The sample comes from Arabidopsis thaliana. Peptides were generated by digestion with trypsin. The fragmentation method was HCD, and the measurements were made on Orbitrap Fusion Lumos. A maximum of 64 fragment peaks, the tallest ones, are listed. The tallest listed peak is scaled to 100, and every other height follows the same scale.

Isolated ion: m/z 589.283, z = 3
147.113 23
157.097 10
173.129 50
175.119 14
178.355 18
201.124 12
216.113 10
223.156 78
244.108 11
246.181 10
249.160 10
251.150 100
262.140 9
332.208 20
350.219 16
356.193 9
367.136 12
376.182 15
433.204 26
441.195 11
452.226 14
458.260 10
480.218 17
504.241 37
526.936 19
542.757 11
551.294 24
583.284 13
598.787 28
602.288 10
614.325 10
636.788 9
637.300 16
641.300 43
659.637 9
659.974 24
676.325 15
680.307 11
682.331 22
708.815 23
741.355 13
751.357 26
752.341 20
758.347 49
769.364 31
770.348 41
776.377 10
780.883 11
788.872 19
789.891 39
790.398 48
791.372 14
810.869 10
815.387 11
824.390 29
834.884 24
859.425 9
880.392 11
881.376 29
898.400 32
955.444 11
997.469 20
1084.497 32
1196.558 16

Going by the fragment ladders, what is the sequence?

Precursor neutral mass is 1764.827 Da (m/z 589.283, charge state 3+).

From a start of water plus a proton (19.018), the y ions read from the C-terminal end:
y1 147.113: +128.095 = K
y2 262.140: +115.027 = D
y3 376.182: +114.042 = N
y4 433.204: +57.022 = G
y5 504.241: +71.037 = A
y6 641.300: +137.059 = H
y7 770.348: +129.048 = E
y8 898.400: +128.052 = Q
y9 997.469: +99.069 = V
y10 1084.497: +87.028 = S
Remainder from the last y ion to MH+: 681.34 = an unassigned stretch

b-ion series, N-terminus onward, starting at 1.007 (a proton):
b2 251.150: +250.143 = a mass that would fit H + L/I
b3 350.219: +99.069 = V
b? 551.294: +201.075 = a mass that would fit N + S
b? 682.331: +131.037 = M
b? 769.364: +87.033 = S

These singly charged ions give only part of the sequence: <gap 250.143>V<gap 201.075>MSVQEHAGNDK.

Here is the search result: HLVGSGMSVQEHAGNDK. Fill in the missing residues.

250.143 Da is HL, whose residues add up to 250.143.
201.075 Da is GSG, whose residues add up to 201.075.
Calculated mass 1764.821 Da; observed 1764.827 Da.

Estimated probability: 99%
Peak annotations: y1 = 147.113; y2 = 262.140; y3 = 376.182; y4 = 433.204; y5 = 504.241; y6 = 641.300; y7 = 770.348; y8 = 898.400; y9 = 997.469; y10 = 1084.497; y10++ = 542.757; y12++ = 636.788; y13++ = 680.307; y14++ = 708.815; y15++ = 758.347; b2 = 251.150; b3 = 350.219; b6 = 551.294; b7 = 682.331; b8 = 769.364; y5-NH3++ = 244.108; y7-H2O = 752.341; y8-H2O = 880.392; y8-NH3 = 881.376; y8-NH3++ = 441.195; b3-H2O = 332.208; b8-H2O = 751.357; a2 = 223.156; parent-H2O+++ = 583.284; VG internal = 157.097